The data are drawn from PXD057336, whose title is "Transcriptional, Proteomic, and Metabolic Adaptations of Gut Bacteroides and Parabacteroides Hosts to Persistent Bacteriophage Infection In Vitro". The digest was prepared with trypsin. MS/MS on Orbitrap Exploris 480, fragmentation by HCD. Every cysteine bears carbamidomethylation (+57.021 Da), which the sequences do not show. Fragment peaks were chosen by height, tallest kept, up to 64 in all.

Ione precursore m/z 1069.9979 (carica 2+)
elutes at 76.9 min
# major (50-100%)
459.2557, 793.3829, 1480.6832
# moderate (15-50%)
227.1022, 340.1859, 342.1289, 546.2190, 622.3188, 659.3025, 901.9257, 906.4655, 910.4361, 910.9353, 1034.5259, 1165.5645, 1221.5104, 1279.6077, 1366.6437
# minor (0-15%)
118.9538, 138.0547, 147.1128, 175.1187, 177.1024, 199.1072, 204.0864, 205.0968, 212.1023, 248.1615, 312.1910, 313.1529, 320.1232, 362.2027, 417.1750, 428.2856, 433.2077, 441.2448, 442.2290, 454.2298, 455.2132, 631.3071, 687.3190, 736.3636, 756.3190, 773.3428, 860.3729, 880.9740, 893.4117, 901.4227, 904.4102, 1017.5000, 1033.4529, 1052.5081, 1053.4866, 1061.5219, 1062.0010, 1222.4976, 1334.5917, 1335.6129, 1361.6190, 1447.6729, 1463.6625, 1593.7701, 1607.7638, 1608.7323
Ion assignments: 147.1128 is y1; 177.1024 is a2; 199.1072 is int PE-CO; 205.0968 is b2; 212.1023 is int PN; 227.1022 is int PE; 248.1615 is y2; 313.1529 is int PNT; 320.1232 is b3; 340.1859 is int PEI; 342.1289 is int DPE; 362.2027 is y3; 417.1750 is b4; 441.2448 is y4-H2O; 442.2290 is y4-NH3; 454.2298 is int PEIN; 455.2132 is int DPEI; 459.2557 is y4; 546.2190 is b5; 622.3188 is y5; 631.3071 is y11-H2O(2+); 659.3025 is b6; 736.3636 is y6; 756.3190 is b7-NH3; 773.3428 is b7; 793.3829 is y7; 860.3729 is b8; 901.4227 is y16-H2O(2+); 901.9257 is y16-NH3(2+); 906.4655 is y8; 910.4361 is y16(2+); 910.9353 is y16(2+) iso1; 1017.5000 is y9-NH3; 1034.5259 is y9; 1165.5645 is y10; 1279.6077 is y11; 1366.6437 is y12; 1463.6625 is y13-NH3; 1480.6832 is y13; 1593.7701 is y14
Interpretation: GFDPEINSNMQLGNYPNTK [secure, 99%]
Formula: C92H139N25O32S; Calculated monoisotopic mass: 2137.9739 Da; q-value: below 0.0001; Order not fixed by the main ion series: G1-F2